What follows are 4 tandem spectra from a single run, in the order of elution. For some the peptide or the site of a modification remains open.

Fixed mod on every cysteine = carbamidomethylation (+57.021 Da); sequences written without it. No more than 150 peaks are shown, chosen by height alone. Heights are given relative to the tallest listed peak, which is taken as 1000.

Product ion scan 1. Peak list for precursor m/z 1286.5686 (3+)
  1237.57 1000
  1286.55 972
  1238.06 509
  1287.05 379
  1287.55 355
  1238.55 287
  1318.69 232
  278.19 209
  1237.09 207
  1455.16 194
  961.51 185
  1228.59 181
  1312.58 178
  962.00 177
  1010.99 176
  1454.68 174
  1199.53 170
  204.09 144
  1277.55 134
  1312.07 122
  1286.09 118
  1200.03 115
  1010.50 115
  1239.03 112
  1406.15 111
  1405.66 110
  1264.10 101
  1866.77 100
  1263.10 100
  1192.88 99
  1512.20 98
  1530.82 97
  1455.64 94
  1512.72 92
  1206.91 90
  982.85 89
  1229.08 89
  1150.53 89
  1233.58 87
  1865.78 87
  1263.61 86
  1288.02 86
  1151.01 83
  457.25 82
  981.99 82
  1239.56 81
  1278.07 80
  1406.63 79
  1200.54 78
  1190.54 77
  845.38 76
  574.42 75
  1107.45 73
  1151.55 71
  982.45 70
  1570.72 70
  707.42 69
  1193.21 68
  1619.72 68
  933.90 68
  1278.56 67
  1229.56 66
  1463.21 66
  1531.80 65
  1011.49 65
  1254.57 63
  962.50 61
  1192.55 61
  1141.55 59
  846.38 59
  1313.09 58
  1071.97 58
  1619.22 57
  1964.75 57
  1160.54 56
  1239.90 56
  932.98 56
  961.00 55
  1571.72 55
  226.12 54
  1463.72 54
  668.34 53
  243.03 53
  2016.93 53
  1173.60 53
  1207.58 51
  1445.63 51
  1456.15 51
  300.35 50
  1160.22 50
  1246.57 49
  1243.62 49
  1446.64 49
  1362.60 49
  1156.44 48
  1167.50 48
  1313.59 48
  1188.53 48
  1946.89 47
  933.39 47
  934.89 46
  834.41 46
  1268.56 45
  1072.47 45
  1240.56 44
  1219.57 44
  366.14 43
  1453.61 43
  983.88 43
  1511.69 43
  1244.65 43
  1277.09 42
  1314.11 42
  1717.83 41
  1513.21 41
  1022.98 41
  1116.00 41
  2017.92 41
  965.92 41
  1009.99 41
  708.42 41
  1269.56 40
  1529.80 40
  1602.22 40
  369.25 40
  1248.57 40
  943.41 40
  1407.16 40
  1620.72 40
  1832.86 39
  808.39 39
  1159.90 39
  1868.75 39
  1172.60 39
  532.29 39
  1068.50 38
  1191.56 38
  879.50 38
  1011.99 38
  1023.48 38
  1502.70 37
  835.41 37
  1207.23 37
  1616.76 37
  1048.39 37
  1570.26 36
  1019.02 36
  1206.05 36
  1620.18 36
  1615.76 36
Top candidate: TT(+79.97)PQLGSANPSTPQPASPDVSSSHSLSEYSHGQS(+79.97)PR(+6.02) - 40%; T(+79.97)TPQLGSANPSTPQPASPDVSSSHSLSEYSHGQS(+79.97)PR(+6.02) - 30%; TT(+79.97)PQLGSANPSTPQPASPDVSSSHSLSEYS(+79.97)HGQSPR(+6.02) - 5%; other - 25%
Peak annotations (best match):
278.19: y2
532.29: y5-H3PO4
965.92: y17^2+
1022.98: y19-H3PO4^2+
1023.48: y19-H3PO4^2+ M+1
1071.97: y19^2+
1072.47: y19^2+ M+1
1150.53: y22-H3PO4^2+
1151.01: y21^2+
1190.54: y22-H2O^2+
1192.55: y34^3+
1192.88: y34^3+ M+1
1193.21: y34^3+ M+2
1199.53: y22^2+
1200.03: y22^2+ M+1
1200.54: y22^2+ M+2
1207.58: b25-H3PO4^2+
1263.10: y24-H3PO4^2+
1263.61: y24-H3PO4^2+ M+1
1312.07: y24^2+
1312.58: y24^2+ M+1
1313.09: y24^2+ M+2
1313.59: y24^2+ M+3
1362.60: y25^2+
1405.66: y27-H3PO4^2+
1445.63: y27-H2O^2+
1511.69: y28^2+
1619.22: y31^2+
1619.72: y31^2+ M+1
1832.86: y17-H3PO4

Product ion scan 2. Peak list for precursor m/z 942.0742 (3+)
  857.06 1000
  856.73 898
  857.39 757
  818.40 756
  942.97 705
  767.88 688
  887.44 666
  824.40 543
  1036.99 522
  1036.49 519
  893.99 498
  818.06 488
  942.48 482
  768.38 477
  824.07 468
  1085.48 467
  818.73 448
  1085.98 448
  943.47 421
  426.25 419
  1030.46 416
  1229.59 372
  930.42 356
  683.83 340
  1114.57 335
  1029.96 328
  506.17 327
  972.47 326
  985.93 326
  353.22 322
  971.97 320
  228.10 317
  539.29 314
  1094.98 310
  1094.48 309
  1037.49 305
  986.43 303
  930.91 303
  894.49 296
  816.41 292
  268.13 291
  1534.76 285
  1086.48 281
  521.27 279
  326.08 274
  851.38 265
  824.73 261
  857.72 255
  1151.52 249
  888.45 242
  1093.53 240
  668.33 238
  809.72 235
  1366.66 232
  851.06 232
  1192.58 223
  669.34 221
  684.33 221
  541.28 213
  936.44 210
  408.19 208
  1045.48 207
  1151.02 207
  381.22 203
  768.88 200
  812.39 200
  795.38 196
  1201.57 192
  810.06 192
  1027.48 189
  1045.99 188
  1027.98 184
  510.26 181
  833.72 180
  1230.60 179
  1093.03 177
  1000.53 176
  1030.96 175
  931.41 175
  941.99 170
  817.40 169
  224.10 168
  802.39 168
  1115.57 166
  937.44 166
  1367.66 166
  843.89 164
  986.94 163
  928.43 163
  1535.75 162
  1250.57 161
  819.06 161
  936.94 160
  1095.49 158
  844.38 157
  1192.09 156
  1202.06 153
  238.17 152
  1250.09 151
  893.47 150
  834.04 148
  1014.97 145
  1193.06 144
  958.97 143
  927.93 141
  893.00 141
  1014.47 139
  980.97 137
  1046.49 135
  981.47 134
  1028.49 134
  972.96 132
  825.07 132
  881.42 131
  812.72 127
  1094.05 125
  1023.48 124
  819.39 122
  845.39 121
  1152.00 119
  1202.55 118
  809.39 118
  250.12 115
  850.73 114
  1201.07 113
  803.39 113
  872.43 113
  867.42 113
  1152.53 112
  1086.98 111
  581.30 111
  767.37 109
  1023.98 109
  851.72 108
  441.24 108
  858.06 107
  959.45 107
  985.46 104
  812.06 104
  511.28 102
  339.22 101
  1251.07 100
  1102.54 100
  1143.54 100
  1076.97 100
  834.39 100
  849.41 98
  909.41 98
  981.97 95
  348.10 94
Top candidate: SAS(+79.97)PTIEAQGTS(+79.97)PAHDNIAFQDSTSK(+4.03) - 65%; S(+79.97)ASPTIEAQGTS(+79.97)PAHDNIAFQDSTSK(+4.03) - 35%
Peak annotations (best match):
228.10: b3-H3PO4
238.17: y2
326.08: b3
339.22: y3
426.25: y4
441.24: internal PTIE
506.17: b5-H2O
539.29: b6-H3PO4
541.28: y5
668.33: b7-H3PO4
683.83: y12^2+
684.33: y12^2+ M+1
767.88: y14^2+
768.38: y14^2+ M+1
768.88: y14^2+ M+2
802.39: y15-H3PO4^2+
816.41: y7
817.40: y7 M+1
833.72: y23^3+
867.42: b9-H3PO4
881.42: y17-H3PO4^2+
887.44: y8
888.45: y8 M+1
909.41: precursor-H3PO4^3+
930.42: y17^2+
930.91: y17^2+ M+1
931.41: y17^2+ M+2
980.97: y19-H3PO4^2+
981.47: y19-H3PO4^2+ M+1
981.97: y19-H3PO4^2+ M+2
985.93: y18-NH3^2+
986.43: y18-NH3^2+ M+1
1000.53: y9
1029.96: y19^2+
1030.46: y19^2+ M+1
1030.96: y19^2+ M+2
1045.48: y20-H3PO4^2+
1045.99: y20-H3PO4^2+ M+1
1046.49: y20-H3PO4^2+ M+2
1085.48: y20-H2O^2+
1085.98: y20-H2O^2+ M+1
1086.48: y20-H2O^2+ M+2
1086.98: y20-H2O^2+ M+3
1094.48: y20^2+
1094.98: y20^2+ M+1
1095.49: y20^2+ M+2
1114.57: y10
1115.57: y10 M+1
1151.02: y21^2+
1151.52: y21^2+ M+1
1201.07: y23-H3PO4^2+
1201.57: y22^2+
1202.06: y22^2+ M+1
1229.59: y11
1230.60: y11 M+1
1250.09: y23^2+
1366.66: y12
1367.66: y12 M+1
1534.76: y14
1535.75: y14 M+1

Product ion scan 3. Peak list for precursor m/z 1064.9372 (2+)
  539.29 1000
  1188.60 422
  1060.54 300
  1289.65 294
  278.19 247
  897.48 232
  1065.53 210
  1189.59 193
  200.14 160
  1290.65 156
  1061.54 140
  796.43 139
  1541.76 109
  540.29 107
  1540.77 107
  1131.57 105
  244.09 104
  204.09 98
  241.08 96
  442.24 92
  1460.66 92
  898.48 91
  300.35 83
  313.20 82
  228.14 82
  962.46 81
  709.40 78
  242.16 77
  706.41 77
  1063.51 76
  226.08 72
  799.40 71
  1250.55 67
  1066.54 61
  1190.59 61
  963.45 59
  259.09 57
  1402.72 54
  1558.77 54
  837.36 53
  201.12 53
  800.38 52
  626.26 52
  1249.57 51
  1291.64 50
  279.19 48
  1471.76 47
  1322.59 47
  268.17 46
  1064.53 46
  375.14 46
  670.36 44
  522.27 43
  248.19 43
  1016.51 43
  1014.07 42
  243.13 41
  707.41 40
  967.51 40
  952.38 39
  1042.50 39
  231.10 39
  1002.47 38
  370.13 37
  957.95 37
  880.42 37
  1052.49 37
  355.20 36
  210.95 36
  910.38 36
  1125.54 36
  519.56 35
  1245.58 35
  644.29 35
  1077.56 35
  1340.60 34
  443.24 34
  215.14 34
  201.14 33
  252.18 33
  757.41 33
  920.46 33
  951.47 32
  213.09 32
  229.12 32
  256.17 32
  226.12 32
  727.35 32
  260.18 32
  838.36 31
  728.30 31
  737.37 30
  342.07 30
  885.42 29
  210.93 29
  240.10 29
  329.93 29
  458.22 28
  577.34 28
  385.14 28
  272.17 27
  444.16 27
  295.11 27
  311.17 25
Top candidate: S(+79.97)SSMSS(+79.97)LTGAYTSGIPSSSR(+6.02) - 35%; SS(+79.97)SMSS(+79.97)LTGAYTSGIPSSSR(+6.02) - 25%; SSS(+79.97)MSS(+79.97)LTGAYTSGIPSSSR(+6.02) - 25%; S(+79.97)SSMS(+79.97)SLTGAYTSGIPSSSR(+6.02) - 5%
Peak annotations (best match):
215.14: internal LT
244.09: b3-H3PO4
268.17: y2
342.07: b3
355.20: y3
375.14: b4-H3PO4
442.24: y4
443.24: y4 M+1
522.27: y5-NH3
539.29: y5
540.29: y5 M+1
709.40: y7
796.43: y8
897.48: y9
898.48: y9 M+1
1060.54: y10
1061.54: y10 M+1
1131.57: y11
1188.60: y12
1289.65: y13
1290.65: y13 M+1
1291.64: y13 M+2
1402.72: y14
1471.76: y15-H3PO4
1558.77: y16-H3PO4

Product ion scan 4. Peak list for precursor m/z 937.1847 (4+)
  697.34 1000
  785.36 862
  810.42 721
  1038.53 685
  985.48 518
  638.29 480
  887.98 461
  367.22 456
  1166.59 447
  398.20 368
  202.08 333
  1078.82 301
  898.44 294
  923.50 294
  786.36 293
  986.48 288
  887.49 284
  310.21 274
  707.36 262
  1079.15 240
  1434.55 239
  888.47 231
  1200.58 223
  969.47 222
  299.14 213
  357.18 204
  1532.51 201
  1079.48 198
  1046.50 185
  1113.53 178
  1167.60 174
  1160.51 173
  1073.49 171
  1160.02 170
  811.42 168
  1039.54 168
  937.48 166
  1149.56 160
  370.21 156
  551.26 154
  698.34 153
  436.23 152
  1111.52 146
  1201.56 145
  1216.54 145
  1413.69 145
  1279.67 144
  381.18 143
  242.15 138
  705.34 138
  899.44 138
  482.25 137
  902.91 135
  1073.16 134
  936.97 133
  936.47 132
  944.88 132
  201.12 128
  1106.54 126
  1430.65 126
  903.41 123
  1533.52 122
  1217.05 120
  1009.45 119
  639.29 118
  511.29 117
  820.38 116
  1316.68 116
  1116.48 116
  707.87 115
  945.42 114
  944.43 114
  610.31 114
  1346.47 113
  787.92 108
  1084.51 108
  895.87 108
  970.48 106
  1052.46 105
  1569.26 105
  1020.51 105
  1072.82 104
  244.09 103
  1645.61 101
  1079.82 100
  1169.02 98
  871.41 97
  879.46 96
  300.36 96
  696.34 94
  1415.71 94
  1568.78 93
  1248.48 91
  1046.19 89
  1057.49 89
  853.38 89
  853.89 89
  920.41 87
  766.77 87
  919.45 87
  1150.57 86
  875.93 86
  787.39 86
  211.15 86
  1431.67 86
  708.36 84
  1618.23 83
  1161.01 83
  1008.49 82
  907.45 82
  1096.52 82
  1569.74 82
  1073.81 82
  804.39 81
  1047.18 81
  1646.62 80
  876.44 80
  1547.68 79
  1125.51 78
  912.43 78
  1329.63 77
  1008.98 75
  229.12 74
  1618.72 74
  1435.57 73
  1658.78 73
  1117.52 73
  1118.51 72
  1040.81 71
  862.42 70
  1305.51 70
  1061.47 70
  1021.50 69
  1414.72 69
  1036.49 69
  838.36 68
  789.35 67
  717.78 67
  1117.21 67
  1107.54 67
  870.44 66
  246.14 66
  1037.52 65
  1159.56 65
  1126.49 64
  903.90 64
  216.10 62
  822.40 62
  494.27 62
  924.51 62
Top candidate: SNPVIPISSSN(+0.98)HSARS(+79.97)PFEGAVTESQSLFSDNFR - 85%; other - 15%
Modified residues: deamidation on N11 and phosphorylation on S16
Formula: C158H242N45O59P
Error: +1.1 ppm
Bond coverage: 14 of 33
Peak annotations:
202.08: b2
299.14: b3
310.21: internal PVI
357.18: internal EGAV
370.21: a4
381.18: b4-NH3
398.20: b4
436.23: y3
494.27: b5-NH3
511.29: b5
551.26: y4
638.29: y5
639.29: y5 M+1
785.36: y6
786.36: y6 M+1
898.44: y7
899.44: y7 M+1
985.48: y8
986.48: y8 M+1
1096.52: y9-NH3
1113.53: y9
1169.02: y20-NH3^2+
1200.58: y10
1329.63: y11
1430.65: y12
1569.26: y29-H3PO4^2+
1618.23: y29^2+
1618.72: y29^2+ M+1

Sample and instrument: Biological source: Homo sapiens. The study asks why CD22BBz CAR T-cells respond poorly to antigen-low leukemia, using SILAC phosphoproteomics. CD22BBz CAR Jurkat cells were co-incubated for 15 minutes with NALM6 cells expressing wild-type or low CD22. Heavy and light CAR-Jurkat cells were mixed per replicate, with label-flip in two of four replicates. Experimental condition: strain: Jurkat (CD22BBz CAR clone) co-incubated with NALM6; material: cells; time: 15 min co-incubation; extract: phosphopeptides (TiO2 and Fe-NTA enrichment); fraction: high pH fraction 11. Digestion protease: trypsin. Instrument: Q Exactive HF-X (fragmentation by HCD).